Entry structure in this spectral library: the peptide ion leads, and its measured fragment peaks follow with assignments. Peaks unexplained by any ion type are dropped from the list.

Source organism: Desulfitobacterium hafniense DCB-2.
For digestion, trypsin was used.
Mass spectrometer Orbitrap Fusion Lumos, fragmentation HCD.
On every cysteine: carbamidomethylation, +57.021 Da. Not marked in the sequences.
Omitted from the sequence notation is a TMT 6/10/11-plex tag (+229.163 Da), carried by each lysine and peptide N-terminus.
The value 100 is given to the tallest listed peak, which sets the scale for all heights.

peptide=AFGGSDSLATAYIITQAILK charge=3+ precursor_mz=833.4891
136.077 42 imm Y
230.116 27 int. TQ
230.172 34 intact tag
301.154 12 int. TQA
301.210 14 b1
376.279 90 y1
489.364 100 y2
562.327 15 b4
602.449 54 y3
649.357 10 b5
673.487 70 y4
764.385 53 b6
784.519 17 y5-NH3
801.549 30 y5
851.417 85 b7
902.594 28 y6
946.488 11 b8-H2O
964.502 51 b8
1015.680 29 y7
1035.540 32 b9
1118.576 24 b10-H2O
1207.625 33 b11
1370.689 34 b12
Conf.: confident

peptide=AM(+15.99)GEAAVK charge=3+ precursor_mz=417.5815
102.056 13 imm E
230.172 60 intact tag
273.215 10 a1
301.210 20 b1
376.280 100 y1
384.249 12 b2-CH4SO
420.253 5 a2
441.271 11 b3-CH4SO
448.248 36 b2
475.350 38 y2
505.270 22 b3
546.387 14 y3
570.315 23 b4-CH4SO
606.319 8 a4
617.425 8 y4
634.314 28 b4
641.352 13 b5-CH4SO
677.352 12 a5
705.351 18 b5
712.390 4 b6-CH4SO
776.388 5 b6
Conf.: confident

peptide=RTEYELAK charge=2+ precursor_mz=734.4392
230.172 100 intact tag
376.280 32 y1
386.275 11 b1
447.318 19 y2
470.298 8 b2-NH3
560.403 17 y3
588.373 7 a3
599.341 26 b3-NH3
616.369 8 b3
689.447 6 y4
725.435 5 parent-H2O++
725.927 45 parent-NH3++
762.407 13 b4-NH3
779.433 5 b4
852.512 13 y5
880.480 16 a5
891.450 35 b5-NH3
908.477 22 b5
993.563 6 a6
1004.533 16 b6-NH3
1021.565 5 b6
1064.602 13 y7-H2O
1075.570 11 b7-NH3
1082.602 13 y7
1092.597 13 b7
Conf.: confident

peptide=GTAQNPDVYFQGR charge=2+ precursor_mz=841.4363
120.082 14 imm F
136.077 15 imm Y
158.094 11 y1-NH3
175.121 19 y1
212.105 6 int. NP
213.089 28 int. PD
230.172 27 intact tag
232.143 9 y2
235.146 5 int. VY-CO
259.199 7 a1
263.142 7 int. VY
276.137 11 int. FQ
287.194 15 b1
312.158 17 int. PDV
327.133 5 int. NPD
343.176 8 y3-NH3
360.202 8 y3
360.248 15 a2
388.244 24 b2
426.203 5 int. NPDV
431.286 14 a3
459.281 28 b3
475.223 6 int. PDVY
490.246 7 y4-NH3
507.272 12 y4
559.346 13 a4
587.341 45 b4
670.337 15 y5
673.390 14 a5
684.358 6 b5-NH3
701.385 62 b5
769.406 100 y6
832.922 5 parent-NH3++
867.407 8 y7-NH3
884.434 6 y7
896.439 8 b7-NH3
913.466 73 b7
964.460 5 y8-NH3
981.487 42 y8
984.540 6 a8
1012.535 22 b8
1078.504 10 y9-NH3
1095.531 15 y9
1175.600 12 b9
1206.565 5 y10-NH3
1223.589 10 y10
1294.628 13 y11
1395.676 7 y12
Conf.: confident

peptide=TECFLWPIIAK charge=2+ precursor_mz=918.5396
230.172 100 intact tag
376.279 32 y1
447.317 37 y2
460.266 38 b2
592.306 28 a3
620.296 56 b3
739.370 52 a4
767.366 72 b4
770.543 37 y5
852.455 34 a5
880.450 85 b5
1066.530 24 b6
Conf.: confident